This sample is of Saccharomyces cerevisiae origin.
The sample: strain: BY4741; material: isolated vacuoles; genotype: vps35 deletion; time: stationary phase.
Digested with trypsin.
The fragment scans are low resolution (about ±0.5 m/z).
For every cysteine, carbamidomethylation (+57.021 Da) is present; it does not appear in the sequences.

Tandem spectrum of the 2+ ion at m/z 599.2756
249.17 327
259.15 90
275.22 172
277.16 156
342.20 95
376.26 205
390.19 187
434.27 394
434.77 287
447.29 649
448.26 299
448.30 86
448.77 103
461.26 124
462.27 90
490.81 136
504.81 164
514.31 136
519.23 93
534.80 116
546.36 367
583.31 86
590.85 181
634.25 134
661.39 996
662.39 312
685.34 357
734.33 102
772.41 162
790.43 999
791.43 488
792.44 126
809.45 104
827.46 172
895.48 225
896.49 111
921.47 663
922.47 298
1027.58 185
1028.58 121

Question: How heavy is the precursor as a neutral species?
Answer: That works out to 1196.537 Da: (m/z − 1.00728) × 2.

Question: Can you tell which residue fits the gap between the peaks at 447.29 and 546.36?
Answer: A gap of 99.07 fits valine (V), residue mass 99.07.

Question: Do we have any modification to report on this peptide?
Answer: No, none to report.

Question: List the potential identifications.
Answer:
  EFMEDVATAGK (confidence 0.99)

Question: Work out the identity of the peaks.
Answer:
| m/z | ion |
|---|---|
| 249.17 | a2 |
| 259.15 | b2-H2O |
| 275.22 | y3 |
| 277.16 | b2 |
| 376.26 | y4 |
| 390.19 | b3-H2O |
| 447.29 | y5 |
| 461.26 | y9++ |
| 519.23 | b4-H2O |
| 534.80 | y10++ |
| 546.36 | y6 |
| 634.25 | b5-H2O |
| 661.39 | y7 |
| 662.39 | y7 isotope |
| 772.41 | y8-H2O |
| 790.43 | y8 |
| 791.43 | y8 isotope |
| 921.47 | y9 |
| 922.47 | y9 isotope |